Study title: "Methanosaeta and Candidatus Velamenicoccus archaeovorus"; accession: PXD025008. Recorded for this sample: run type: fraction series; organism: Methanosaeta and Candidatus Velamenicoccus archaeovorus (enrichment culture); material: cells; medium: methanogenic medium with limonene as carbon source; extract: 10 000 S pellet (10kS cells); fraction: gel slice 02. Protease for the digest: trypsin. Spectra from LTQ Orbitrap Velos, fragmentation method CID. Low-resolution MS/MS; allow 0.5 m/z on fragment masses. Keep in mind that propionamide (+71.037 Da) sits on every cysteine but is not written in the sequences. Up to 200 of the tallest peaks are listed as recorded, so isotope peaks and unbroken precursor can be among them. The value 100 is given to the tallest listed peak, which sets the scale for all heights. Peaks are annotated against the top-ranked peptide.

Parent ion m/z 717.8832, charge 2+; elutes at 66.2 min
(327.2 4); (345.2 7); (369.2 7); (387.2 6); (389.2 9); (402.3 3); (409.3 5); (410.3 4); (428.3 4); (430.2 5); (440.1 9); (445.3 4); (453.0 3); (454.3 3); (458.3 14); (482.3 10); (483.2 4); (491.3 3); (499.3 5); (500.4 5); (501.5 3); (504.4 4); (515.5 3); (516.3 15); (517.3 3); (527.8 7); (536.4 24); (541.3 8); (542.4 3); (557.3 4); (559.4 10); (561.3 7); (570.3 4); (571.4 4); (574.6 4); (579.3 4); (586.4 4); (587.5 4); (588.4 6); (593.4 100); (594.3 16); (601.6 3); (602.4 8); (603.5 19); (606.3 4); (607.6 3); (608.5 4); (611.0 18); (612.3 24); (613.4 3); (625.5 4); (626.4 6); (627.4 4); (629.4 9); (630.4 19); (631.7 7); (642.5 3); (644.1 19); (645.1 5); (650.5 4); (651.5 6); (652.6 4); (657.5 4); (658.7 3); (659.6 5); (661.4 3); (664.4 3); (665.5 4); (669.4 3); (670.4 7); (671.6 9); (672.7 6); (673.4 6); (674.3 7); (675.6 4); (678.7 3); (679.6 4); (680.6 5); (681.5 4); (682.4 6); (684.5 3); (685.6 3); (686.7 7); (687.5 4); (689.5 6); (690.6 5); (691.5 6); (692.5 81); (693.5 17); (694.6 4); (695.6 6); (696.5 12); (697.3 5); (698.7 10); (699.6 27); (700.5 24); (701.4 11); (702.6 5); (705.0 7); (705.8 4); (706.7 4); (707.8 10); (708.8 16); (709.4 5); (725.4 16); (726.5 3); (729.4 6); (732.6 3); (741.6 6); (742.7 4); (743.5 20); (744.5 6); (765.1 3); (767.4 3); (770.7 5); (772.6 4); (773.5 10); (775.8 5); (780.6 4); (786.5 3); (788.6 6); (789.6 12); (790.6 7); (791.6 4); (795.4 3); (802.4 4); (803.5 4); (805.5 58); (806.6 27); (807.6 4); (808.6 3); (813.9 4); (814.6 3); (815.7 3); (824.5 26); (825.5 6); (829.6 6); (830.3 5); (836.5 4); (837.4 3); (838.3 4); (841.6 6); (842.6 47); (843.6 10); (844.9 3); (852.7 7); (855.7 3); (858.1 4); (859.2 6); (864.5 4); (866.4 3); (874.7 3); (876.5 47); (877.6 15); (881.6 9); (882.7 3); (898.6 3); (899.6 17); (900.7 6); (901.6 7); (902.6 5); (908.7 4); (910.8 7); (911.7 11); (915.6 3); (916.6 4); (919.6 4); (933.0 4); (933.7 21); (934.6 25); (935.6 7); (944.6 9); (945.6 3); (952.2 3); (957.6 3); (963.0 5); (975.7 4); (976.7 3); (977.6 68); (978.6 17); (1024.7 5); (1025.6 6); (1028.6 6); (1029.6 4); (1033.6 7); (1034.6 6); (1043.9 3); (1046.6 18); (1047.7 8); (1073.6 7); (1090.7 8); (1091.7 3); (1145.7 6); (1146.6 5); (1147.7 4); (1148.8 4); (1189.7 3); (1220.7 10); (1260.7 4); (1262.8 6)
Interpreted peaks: y3 +VDR at 389.2, y4 +F at 536.4, y5 +G at 593.4, y6 +V at 692.5, y7 +I at 805.5, y8 +A at 876.5, y9 +T at 977.6, y10 +I at 1090.7, y11^2+ +D at 603.5, y12 +G at 1262.8, b4 at 345.2, b5 +I at 458.3, b6 +T at 559.4, b7 +A at 630.4, b8 +I at 743.5, b9 +V at 842.6, b10 +G at 899.6, b11 +F at 1046.6, b12 +V at 1145.7, b13 +D at 1260.7, b4-H2O at 327.2, b6-H2O at 541.3, b7-H2O at 612.3, b8-H2O at 725.4, b9-H2O at 824.5, b10-H2O at 881.6, b11-H2O at 1028.6, b6-H2O iso1 at 542.4, y5 iso1 at 594.3, b7-H2O iso1 at 613.4, y6 iso1 at 693.5, b8-H2O iso1 at 726.5, b8 iso1 at 744.5, y7 iso1 at 806.6, b9-H2O iso1 at 825.5, b9 iso1 at 843.6, y8 iso1 at 877.6, b10-H2O iso1 at 882.7, b10 iso1 at 900.7, y9 iso1 at 978.6, b11-H2O iso1 at 1029.6, b11 iso1 at 1047.7, y10 iso1 at 1091.7, b12 iso1 at 1146.6
Hits: {"ATGDITAIVGFVDR": "99%"}
PTMs: none
Formula: C63H103N17O21
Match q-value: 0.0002